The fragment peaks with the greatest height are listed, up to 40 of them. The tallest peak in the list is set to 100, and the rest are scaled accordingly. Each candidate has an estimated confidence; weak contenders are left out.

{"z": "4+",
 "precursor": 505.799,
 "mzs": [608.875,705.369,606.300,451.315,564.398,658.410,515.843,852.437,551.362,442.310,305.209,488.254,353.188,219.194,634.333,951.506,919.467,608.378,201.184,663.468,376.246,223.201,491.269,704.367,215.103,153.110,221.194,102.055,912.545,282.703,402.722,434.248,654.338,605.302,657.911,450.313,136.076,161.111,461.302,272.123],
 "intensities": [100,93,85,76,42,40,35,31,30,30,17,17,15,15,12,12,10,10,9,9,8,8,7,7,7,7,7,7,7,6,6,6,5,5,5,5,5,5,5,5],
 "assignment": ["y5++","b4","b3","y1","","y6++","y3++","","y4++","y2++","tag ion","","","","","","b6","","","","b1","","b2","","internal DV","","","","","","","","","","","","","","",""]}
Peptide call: [iTRAQ8plex]-ADDVVN[Deamidated]AFK[iTRAQ8plex]K[iTRAQ8plex] [98%]
Modified residues: an iTRAQ 8-plex tag on the N-terminus, deamidation on N6, an iTRAQ 8-plex tag on K9 and an iTRAQ 8-plex tag on K10; Chemical formula: C70[13C]21H150N21[15N]3O26; Explained intensity: 66%; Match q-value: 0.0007; Observed mass: 2019.167 Da

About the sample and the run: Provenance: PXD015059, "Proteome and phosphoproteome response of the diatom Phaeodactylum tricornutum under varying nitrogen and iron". The sample was obtained from Phaeodactylum tricornutum. Sample details: material: cells. Enzyme used for proteolysis: trypsin. Spectra were acquired on LTQ Orbitrap Velos.